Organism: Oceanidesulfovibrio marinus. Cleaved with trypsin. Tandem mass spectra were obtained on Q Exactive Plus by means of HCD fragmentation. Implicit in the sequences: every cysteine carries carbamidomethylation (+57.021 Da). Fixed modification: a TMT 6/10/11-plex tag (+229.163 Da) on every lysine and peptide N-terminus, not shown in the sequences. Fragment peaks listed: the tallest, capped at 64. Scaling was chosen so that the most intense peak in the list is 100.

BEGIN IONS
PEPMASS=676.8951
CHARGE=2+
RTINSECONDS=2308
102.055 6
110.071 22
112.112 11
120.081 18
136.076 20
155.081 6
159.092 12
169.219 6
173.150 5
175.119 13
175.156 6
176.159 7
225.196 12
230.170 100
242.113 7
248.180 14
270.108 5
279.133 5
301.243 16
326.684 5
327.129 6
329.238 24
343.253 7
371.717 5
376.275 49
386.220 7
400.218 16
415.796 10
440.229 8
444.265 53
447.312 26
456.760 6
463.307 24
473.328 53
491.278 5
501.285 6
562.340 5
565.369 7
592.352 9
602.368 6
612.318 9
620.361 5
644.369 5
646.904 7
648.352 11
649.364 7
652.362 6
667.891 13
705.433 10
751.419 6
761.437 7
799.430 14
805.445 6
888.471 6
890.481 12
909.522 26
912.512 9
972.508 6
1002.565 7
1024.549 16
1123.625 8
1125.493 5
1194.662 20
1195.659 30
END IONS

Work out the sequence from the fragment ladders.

Neutral precursor mass: 1351.776 Da, from m/z 676.8951 at charge 2+.

y series, C-terminal end first, starting from the mass of water plus a proton (19.018):
y1 376.275: +357.257 = K(+229.16)
y2 463.307: +87.032 = S
y3 592.352: +129.045 = E
y4 705.433: +113.081 = L/I
y6 909.522: +204.089 = maybe F + G; order not shown
y7 1024.549: +115.027 = a mass that would fit D
The last y ion falls 328.23 short of MH+, which corresponds to V with the terminal +229.16

From the N-terminus, the b series, with one proton (1.007) as its origin:
b1 329.238: +328.231 = V with the terminal +229.16
b2 444.265: +115.027 = a mass that would fit D
b3 501.285: +57.020 = G
b4 648.352: +147.067 = F
b5 761.437: +113.085 = L/I
b6 890.481: +129.044 = E
Last b ion to MH+ minus water: 444.29 = maybe K(+229.16) + S; order not shown

Partial sequence: V{115.027}GFLESK. I and L are not distinguished.

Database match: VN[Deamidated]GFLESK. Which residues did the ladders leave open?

115.027 Da is N[Deamidated], whose residues add up to 115.027.
Whole peptide: calculated 1351.775 Da, measured 1351.776.

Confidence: confident
Marked peaks:
102.06  immonium E
120.08  immonium F
230.17  tag ion
301.24  a1+
329.24  b1+
376.28  y1+
444.27  b2+
463.31  y2+
501.29  b3+
592.35  y3+
620.36  a4+
648.35  b4+
667.89  parent-H2O++
705.43  y4+
761.44  b5+
890.48  b6+
909.52  y6+
1024.55  y7+